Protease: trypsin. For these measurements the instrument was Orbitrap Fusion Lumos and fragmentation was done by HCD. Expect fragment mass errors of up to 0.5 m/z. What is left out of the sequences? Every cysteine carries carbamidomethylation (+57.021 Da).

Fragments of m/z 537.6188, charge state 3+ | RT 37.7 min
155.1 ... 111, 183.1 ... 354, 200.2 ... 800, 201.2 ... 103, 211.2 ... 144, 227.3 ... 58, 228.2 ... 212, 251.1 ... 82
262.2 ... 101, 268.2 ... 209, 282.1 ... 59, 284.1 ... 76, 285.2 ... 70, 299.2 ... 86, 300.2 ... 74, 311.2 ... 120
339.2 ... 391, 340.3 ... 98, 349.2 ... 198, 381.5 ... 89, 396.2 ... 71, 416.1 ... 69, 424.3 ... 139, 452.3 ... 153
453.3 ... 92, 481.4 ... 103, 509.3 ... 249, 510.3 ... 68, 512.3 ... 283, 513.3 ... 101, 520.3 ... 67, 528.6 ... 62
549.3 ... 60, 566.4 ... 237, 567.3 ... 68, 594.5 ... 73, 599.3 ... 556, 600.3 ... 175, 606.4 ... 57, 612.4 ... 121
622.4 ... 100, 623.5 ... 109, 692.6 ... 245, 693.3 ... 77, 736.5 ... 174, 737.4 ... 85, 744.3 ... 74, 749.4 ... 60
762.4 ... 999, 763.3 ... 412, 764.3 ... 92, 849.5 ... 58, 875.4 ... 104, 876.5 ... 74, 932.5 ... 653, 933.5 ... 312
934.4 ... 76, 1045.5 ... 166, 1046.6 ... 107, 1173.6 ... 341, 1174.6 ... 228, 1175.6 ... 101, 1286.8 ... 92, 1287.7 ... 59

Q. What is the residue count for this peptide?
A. Residues: 15.

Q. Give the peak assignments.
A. 200.2 [a2] | 211.2 [b2-NH3] | 228.2 [b2] | 262.2 [y2] | 349.2 [y3] | 512.3 [y4] | 513.3 [y4 isotope] | 549.3 [b6-NH3] | 566.4 [b6] | 567.3 [b6 isotope] | 599.3 [y5] | 600.3 [y5 isotope] | 692.6 [y13++] | 736.5 [b8] | 737.4 [b8 isotope] | 744.3 [y6-H2O] | 749.4 [y14++] | 762.4 [y6] | 763.3 [y6 isotope] | 849.5 [b9] | 875.4 [y7] | 876.5 [y7 isotope] | 932.5 [y8] | 933.5 [y8 isotope] | 1045.5 [y9] | 1046.6 [y9 isotope] | 1173.6 [y11] | 1174.6 [y11 isotope] | 1286.8 [y12] | 1287.7 [y12 isotope]

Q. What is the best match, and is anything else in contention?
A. NIPLGAIGIYSYSDK, near certain

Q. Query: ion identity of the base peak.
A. The peak at m/z 762.4 belongs to y6, i.e. the last 6 residues (YSYSDK), charge 1+.

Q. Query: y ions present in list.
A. y2, y3, y4, y5, y6, y7, y8, y9, y11, y12, y13 and y14.